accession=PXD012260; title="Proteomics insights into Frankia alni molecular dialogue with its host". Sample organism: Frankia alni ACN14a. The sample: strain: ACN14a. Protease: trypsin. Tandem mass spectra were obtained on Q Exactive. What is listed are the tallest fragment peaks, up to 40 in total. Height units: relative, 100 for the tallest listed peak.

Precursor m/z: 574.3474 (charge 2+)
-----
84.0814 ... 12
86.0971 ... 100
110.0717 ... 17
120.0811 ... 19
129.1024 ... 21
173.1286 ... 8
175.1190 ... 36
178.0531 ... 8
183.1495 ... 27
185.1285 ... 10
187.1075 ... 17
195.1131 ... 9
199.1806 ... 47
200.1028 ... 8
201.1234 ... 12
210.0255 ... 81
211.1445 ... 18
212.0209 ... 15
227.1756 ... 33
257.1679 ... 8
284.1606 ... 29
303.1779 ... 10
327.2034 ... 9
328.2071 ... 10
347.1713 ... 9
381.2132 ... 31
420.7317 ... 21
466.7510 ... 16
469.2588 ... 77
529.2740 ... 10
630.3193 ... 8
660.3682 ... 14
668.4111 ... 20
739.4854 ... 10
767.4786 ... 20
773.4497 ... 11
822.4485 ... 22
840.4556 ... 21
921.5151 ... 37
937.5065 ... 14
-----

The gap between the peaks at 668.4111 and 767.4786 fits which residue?
It works out to 99.0675, which fits valine (V) (residue mass 99.0684).

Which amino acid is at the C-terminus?
Alanine (A)

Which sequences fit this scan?
1. ILVADRVPPPA (high, 99%)

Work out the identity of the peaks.
immonium L/I: 86.10
y2: 187.11
a2: 199.18
b2: 227.18
y3: 284.16
y4: 381.21
b6: 668.41
a7: 739.49
b7: 767.48
y8: 822.45
y9: 921.52

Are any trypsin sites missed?
1 missed: after R6.

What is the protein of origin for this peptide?
S-adenosyl-L-methionine-dependent methyltransferase (FRAAL3616, Q0RJQ3), residues 293 to 303.

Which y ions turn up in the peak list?
y2, y3, y4, y8 and y9.

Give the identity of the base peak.
Peak m/z 86.0971 -> immonium L/I: the immonium ion of leucine or isoleucine.